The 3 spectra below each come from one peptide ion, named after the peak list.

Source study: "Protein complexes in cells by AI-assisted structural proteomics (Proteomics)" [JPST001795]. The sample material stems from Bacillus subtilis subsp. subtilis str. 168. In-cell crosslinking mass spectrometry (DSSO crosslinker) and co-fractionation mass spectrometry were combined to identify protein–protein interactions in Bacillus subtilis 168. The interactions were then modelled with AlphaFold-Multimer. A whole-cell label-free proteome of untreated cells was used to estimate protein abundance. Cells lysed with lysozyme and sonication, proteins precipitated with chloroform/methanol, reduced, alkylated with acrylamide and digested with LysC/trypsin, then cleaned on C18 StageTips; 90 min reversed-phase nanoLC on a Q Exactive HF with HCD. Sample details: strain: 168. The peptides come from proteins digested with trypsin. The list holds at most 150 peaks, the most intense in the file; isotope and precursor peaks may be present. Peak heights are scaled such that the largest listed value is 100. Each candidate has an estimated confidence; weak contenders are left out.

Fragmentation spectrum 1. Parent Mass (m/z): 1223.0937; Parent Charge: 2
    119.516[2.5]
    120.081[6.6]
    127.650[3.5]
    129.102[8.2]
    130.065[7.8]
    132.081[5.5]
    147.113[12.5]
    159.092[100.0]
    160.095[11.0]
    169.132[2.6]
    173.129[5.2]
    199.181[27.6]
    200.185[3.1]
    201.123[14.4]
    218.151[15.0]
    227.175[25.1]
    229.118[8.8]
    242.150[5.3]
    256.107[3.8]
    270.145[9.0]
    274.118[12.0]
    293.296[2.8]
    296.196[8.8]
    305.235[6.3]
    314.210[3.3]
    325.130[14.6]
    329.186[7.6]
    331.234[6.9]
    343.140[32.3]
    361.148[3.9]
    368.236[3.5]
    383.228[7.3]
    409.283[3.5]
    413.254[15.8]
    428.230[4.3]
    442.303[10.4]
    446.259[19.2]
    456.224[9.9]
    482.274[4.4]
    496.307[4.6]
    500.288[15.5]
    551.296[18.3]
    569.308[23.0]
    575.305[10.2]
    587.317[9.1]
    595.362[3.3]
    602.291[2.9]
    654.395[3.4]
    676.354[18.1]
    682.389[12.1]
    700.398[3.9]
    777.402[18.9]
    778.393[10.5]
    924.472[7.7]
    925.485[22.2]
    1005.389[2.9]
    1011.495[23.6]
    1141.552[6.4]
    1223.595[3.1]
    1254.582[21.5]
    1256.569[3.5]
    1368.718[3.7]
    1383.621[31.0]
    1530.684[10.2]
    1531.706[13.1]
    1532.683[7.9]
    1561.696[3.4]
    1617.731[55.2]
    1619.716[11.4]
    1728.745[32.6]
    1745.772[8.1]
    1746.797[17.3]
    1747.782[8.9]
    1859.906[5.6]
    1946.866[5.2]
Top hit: LIWSSIQSFENESFTTEDLAK - firm, 99%
Fragment ions: imm(F) 120.081; y1-H2O+ 129.102; y1+ 147.113; imm(W) 159.092; imm(W) M+1 160.095; a2+ 199.181; a2+ M+1 200.185; y2-NH3+ 201.123; y2+ 218.151; b2+ 227.175; int. DL 229.118; int. IQ 242.150; int. WS-H2O 256.107; int. WS 274.118; y3-NH3+ 314.210; y3+ 331.234; int. WSS-H2O 343.140; int. WSS 361.148; b3+ 413.254; y4+ 446.259; b4-H2O+ 482.274; b4+ 500.288; b5-H2O+ 569.308; y5+ 575.305; b5+ 587.317; y6+ 676.354; b6-H2O+ 682.389; b6+ 700.398; y7+ 777.402; y8+ 924.472; y9+ 1011.495; y11+ 1254.582; y12+ 1383.621; y13+ 1530.684; y14+ 1617.731; y15-NH3+ 1728.745; y15+ 1745.772

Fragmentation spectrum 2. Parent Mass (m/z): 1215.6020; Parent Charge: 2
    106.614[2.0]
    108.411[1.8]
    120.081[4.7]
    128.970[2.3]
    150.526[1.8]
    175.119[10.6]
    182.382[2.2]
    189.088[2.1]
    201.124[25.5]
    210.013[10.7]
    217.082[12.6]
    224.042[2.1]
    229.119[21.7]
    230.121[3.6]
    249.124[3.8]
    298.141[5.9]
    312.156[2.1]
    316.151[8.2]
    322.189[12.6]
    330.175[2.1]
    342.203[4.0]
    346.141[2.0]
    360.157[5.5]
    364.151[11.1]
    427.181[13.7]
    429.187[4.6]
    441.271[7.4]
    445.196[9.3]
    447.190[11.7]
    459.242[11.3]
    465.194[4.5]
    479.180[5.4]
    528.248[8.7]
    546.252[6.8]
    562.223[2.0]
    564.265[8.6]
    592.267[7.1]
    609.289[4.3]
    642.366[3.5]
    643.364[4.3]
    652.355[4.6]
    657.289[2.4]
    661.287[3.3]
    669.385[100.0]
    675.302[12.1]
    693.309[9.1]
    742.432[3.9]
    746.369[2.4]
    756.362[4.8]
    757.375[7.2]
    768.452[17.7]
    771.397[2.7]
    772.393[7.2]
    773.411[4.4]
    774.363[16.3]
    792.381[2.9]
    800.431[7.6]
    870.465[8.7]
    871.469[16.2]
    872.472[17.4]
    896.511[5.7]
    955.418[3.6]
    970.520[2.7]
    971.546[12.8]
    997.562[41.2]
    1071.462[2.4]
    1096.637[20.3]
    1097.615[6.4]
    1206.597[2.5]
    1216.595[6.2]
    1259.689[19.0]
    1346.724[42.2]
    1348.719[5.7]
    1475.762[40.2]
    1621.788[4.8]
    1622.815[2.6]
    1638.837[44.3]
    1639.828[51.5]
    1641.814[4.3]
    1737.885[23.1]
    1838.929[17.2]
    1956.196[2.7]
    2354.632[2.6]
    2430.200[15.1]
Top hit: DISEFTVYESYVTQVPLHFR - firm, 99%
Fragment ions: imm(F) 120.081; y1+ 175.119; int. SE-CO 189.088; a2+ 201.124; int. SE 217.082; b2+ 229.119; b2+ M+1 230.121; int. FT 249.124; b3-H2O+ 298.141; b3+ 316.151; y2+ 322.189; int. SEF-H2O 346.141; int. SEF 364.151; b4-H2O+ 427.181; b4+ 445.196; y3+ 459.242; a5+ 564.265; b5+ 592.267; y5-NH3+ 652.355; y5+ 669.385; b6-H2O+ 675.302; b6+ 693.309; y6+ 768.452; b7-H2O+ 774.363; b7+ 792.381; y7+ 896.511; y8+ 997.562; y9+ 1096.637; prec-H2O++ 1206.597; y10+ 1259.689; y11+ 1346.724; y12+ 1475.762; y13-NH3+ 1621.788; y13+ 1638.837; y13+ M+1 1639.828; y14+ 1737.885; y15+ 1838.929; prec+ 2430.200

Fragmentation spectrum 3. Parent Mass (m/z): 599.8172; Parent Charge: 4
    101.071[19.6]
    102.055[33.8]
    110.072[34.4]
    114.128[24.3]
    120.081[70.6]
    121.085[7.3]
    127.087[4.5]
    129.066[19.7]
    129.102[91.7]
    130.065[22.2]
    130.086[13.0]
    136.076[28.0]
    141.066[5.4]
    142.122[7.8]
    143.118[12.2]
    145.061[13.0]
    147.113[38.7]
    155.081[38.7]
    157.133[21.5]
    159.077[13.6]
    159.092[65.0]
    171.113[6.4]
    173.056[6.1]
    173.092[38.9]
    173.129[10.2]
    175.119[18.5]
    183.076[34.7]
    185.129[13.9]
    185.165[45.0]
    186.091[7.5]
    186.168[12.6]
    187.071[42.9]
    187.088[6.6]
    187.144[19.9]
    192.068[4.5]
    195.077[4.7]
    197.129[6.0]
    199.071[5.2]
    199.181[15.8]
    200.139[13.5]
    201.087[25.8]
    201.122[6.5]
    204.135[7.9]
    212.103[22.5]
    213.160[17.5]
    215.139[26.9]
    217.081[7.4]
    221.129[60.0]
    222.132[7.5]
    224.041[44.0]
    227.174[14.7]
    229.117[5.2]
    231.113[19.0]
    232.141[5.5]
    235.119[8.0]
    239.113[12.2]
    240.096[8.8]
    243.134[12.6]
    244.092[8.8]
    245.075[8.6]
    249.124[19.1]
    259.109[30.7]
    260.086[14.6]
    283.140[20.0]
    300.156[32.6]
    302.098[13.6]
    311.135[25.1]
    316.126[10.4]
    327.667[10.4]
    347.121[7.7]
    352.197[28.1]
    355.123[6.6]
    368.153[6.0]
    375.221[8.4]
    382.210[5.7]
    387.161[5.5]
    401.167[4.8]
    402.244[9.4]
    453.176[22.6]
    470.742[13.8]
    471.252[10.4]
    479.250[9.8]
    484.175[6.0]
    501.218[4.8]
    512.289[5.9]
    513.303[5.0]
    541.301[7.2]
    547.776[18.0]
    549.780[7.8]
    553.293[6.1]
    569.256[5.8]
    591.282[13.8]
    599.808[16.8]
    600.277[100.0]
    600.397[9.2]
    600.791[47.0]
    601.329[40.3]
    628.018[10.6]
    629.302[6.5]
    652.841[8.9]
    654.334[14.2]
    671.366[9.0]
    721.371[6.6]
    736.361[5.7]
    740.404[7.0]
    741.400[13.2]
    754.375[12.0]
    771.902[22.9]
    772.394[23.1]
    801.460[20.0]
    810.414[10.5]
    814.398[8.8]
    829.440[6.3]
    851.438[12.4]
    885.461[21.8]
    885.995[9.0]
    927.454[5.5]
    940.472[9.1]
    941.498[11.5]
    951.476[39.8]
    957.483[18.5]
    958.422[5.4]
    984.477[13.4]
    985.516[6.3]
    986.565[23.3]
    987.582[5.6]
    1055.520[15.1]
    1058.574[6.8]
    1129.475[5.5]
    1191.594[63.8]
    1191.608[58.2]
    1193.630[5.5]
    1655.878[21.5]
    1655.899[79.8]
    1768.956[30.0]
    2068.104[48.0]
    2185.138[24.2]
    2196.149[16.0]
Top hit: EAGAGELLLTHLPHFGVHDNLR - firm, 99%
Fragment ions: a1+ 102.055; imm(H) 110.072; imm(F) 120.081; imm(F) M+1 121.085; a2+ 173.092; y1+ 175.119; b2-H2O+ 183.076; b2+ 201.087; b3-H2O+ 240.096; int. GEL 300.156; b4-H2O+ 311.135; y5++ 327.667; int. LTH 352.197; b5-H2O+ 368.153; y3+ 402.244; y8-NH3++ 470.742; y8++ 479.250; y9++ 547.776; y16+++ 628.018; y11++ 652.841; y5+ 654.334; y12++ 721.371; y6-NH3+ 736.361; y13++ 771.902; y7+ 810.414; y8-NH3+ 940.472; y8+ 957.483; y10+ 1191.608; y14+ 1655.878; y15+ 1768.956; y18+ 2068.104; y20+ 2196.149